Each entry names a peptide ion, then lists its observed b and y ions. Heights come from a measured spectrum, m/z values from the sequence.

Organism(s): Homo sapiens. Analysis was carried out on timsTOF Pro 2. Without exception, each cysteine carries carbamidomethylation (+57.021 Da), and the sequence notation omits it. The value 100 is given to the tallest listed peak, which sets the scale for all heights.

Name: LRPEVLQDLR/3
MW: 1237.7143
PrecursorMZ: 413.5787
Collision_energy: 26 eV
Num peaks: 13
288.203 76 y2
298.182 21 b5++
372.224 17 y6++
403.230 47 y3
496.288 35 b4
531.289 75 y4
563.322 22 y9++
595.356 100 b5
644.373 83 y5
708.440 25 b6
743.441 7 y6
836.499 19 b7
872.484 25 y7

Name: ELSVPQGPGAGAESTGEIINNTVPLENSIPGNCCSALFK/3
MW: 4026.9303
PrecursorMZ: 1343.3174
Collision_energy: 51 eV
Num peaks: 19
294.181 70 y2
330.166 56 b3
429.234 36 b4
577.260 80 y10++
654.346 51 b6
711.367 56 b7
798.861 66 y14++
808.420 39 b8
885.396 63 y7
903.929 100 y16++
936.479 17 b10
993.500 16 b11
999.439 40 y8
1064.537 41 b12
1118.030 85 y20++
1153.513 33 y10
1266.597 23 y11
1381.659 28 b15
1567.724 28 b17

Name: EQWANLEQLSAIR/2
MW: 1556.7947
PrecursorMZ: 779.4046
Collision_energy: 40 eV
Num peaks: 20
258.108 9 b2
288.203 14 y2
359.240 36 y3
444.188 15 b3
446.272 52 y4
515.225 31 b4
559.356 46 y5
629.268 11 b5
687.415 77 y6
742.352 32 b6
816.457 100 y7
871.394 5 b7
929.541 49 y8
999.453 4 b8
1043.584 66 y9
1112.537 10 b9
1114.621 60 y10
1199.569 7 b10
1300.701 21 y11
1383.690 1 b12

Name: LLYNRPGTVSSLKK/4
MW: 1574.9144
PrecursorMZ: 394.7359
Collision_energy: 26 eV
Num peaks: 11
388.292 41 y3
475.324 38 y4
536.827 31 y10++
562.356 48 y5
593.849 100 y11++
660.383 57 b5
661.424 21 y6
675.380 35 y12++
819.493 19 y8
915.505 4 b8
916.546 4 y9

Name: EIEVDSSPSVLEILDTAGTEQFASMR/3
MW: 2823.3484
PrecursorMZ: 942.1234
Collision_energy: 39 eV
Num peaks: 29
243.134 28 b2
306.152 49 y5++
372.177 38 b3
393.191 43 y3
464.229 24 y4
471.245 91 b4
586.272 44 b5
599.780 62 y11++
611.297 42 y5
673.304 14 b6
739.356 63 y6
760.336 34 b7
770.377 22 y14++
857.389 18 b8
868.398 37 y7
891.441 50 y16++
944.421 30 b9
969.446 31 y8
1026.467 100 y9
1033.017 32 y19++
1043.489 22 b10
1097.504 14 y10
1156.573 25 b11
1177.563 30 y22++
1198.552 33 y11
1285.616 44 b12
1313.579 19 y12
1398.700 48 b13
1426.663 36 y13

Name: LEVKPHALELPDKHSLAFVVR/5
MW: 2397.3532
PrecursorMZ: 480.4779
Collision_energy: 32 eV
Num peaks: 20
373.256 21 y3
464.772 85 y8++
509.290 84 b9++
520.324 52 y4
528.819 67 y9++
565.832 80 b10++
586.333 23 y10++
591.361 39 y5
634.859 68 y11++
704.409 82 b6
704.445 47 y6
775.446 73 b7
791.477 96 y7
847.983 85 y15++
904.507 50 b16++
916.513 85 y16++
928.536 100 y8
965.039 92 y17++
1017.573 82 b9
1056.631 82 y9

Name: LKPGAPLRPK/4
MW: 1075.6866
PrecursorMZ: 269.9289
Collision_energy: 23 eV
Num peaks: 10
244.166 44 y2
396.261 20 b4
400.267 32 y3
418.261 43 y8++
467.298 22 b5
482.309 37 y9++
513.351 100 y4
610.404 61 y5
681.441 12 y6
738.462 75 y7

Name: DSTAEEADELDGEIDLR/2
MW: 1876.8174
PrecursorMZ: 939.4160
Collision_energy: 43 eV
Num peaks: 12
403.230 77 y3
504.194 58 b5
516.314 50 y4
633.236 34 b6
645.357 51 y5
702.378 35 y6
704.273 100 b7
817.405 74 y7
930.489 66 y8
1059.532 27 y9
1061.427 27 b10
1503.681 70 y13

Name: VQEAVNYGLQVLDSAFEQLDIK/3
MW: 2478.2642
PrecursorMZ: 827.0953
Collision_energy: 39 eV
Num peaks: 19
260.197 99 y2
357.177 34 b3
428.214 63 b4
482.261 35 y8++
527.282 77 b5
583.290 73 y10++
616.366 74 y5
745.409 61 y6
861.410 49 b8
892.477 71 y7
963.515 72 y8
974.494 75 b9
1050.547 71 y9
1102.553 55 b10
1165.573 34 y10
1201.621 100 b11
1278.658 45 y11
1505.785 46 y13
1516.764 8 b14

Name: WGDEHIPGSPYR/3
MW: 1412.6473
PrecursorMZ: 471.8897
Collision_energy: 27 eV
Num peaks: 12
313.122 29 b5++
338.674 52 y6++
418.190 27 b7++
435.235 41 y3
463.746 8 y8++
522.267 29 y4
579.289 15 y5
614.291 100 y11++
625.237 34 b5
676.341 51 y6
738.321 23 b6
789.425 22 y7